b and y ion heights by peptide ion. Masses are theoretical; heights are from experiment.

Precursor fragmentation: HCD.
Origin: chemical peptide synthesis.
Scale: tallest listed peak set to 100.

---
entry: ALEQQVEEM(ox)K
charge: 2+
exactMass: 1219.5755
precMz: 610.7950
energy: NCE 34
peak_list:
  147.113: 35  # y1
  185.128: 100  # b2
  294.148: 50  # y2
  314.171: 21  # b3
  423.191: 34  # y3
  442.230: 10  # b4
  552.233: 79  # y4
  570.288: 7  # b5
  651.302: 63  # y5
  779.360: 35  # y6
  907.419: 29  # y7
  1036.462: 58  # y8

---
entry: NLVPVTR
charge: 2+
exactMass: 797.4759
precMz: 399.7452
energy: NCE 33
peak_list:
  175.119: 21  # y1
  228.134: 26  # b2
  236.648: 12  # y4(2+)
  276.167: 5  # y2
  286.182: 1  # y5(2+)
  327.203: 12  # b3
  375.235: 6  # y3
  472.288: 100  # y4
  571.356: 33  # y5
  684.440: 1  # y6

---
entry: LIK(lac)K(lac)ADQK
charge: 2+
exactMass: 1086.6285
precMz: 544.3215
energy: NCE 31
peak_list:
  147.113: 28  # y1
  227.175: 23  # b2
  275.171: 28  # y2
  390.198: 10  # y3
  407.239: 1  # b6(2+)
  427.292: 18  # b3
  431.237: 16  # y6(2+)
  461.235: 30  # y4
  487.779: 7  # y7(2+)
  627.408: 2  # b4
  661.352: 39  # y5
  698.445: 1  # b5
  813.472: 4  # b6
  861.468: 100  # y6
  974.552: 8  # y7

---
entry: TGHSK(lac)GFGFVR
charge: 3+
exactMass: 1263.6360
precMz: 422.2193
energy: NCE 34
peak_list:
  159.076: 1  # b2
  175.119: 44  # y1
  211.132: 3  # y3(2+)
  239.642: 1  # y4(2+)
  274.187: 24  # y2
  292.145: 2  # b5(2+)
  296.135: 13  # b3
  320.656: 2  # b6(2+)
  383.167: 8  # b4
  421.256: 19  # y3
  422.701: 2  # b8(2+)
  478.277: 100  # y4
  583.283: 3  # b5
  625.346: 15  # y5
  640.305: 20  # b6
  682.367: 17  # y6
  844.395: 1  # b8
  882.483: 2  # y7
  969.515: 7  # y8

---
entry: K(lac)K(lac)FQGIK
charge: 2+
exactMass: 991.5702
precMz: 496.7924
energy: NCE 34
peak_list:
  147.113: 92  # y1
  260.197: 23  # y2
  317.218: 48  # y3
  367.198: 7  # b5(2+)
  401.239: 55  # b2
  445.277: 15  # y4
  548.308: 20  # b3
  592.345: 100  # y5
  733.388: 19  # b5
  792.461: 67  # y6
  846.472: 21  # b6

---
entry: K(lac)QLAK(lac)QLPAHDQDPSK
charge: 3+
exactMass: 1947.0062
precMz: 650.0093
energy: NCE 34
peak_list:
  147.113: 19  # y1
  234.145: 16  # y2
  329.182: 72  # b2
  331.198: 82  # y3
  345.159: 4  # y6(2+)
  357.213: 6  # b5(2+)
  413.688: 6  # y7(2+)
  442.266: 31  # b3
  446.225: 3  # y4
  497.733: 14  # y9(2+)
  513.303: 28  # b4
  526.311: 2  # b8(2+)
  554.275: 3  # y10(2+)
  574.283: 10  # y5
  689.310: 9  # y6
  713.419: 8  # b5
  718.362: 9  # y12(2+)
  753.881: 12  # y13(2+)
  826.369: 13  # y7
  841.478: 8  # b6
  874.452: 3  # y15(2+)
  897.406: 11  # y8
  954.562: 5  # b7
  994.459: 100  # y9
  1107.543: 19  # y10
  1235.601: 7  # y11
  1435.718: 2  # y12

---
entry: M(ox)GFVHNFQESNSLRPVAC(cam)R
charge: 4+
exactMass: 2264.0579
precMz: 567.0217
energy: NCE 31
peak_list:
  175.119: 100  # y1
  203.597: 3  # y3(2+)
  205.064: 3  # b2
  291.169: 7  # y7(3+)
  320.180: 7  # y8(3+)
  335.150: 5  # y2
  352.133: 5  # b3
  387.205: 36  # y10(3+)
  505.255: 3  # y4
  536.788: 3  # y9(2+)
  555.260: 5  # b14(3+)
  588.260: 1  # b5
  602.308: 3  # y5
  644.825: 8  # y11(2+)
  702.303: 3  # b6
  758.409: 1  # y6
  832.386: 5  # b14(2+)
  1072.568: 2  # y9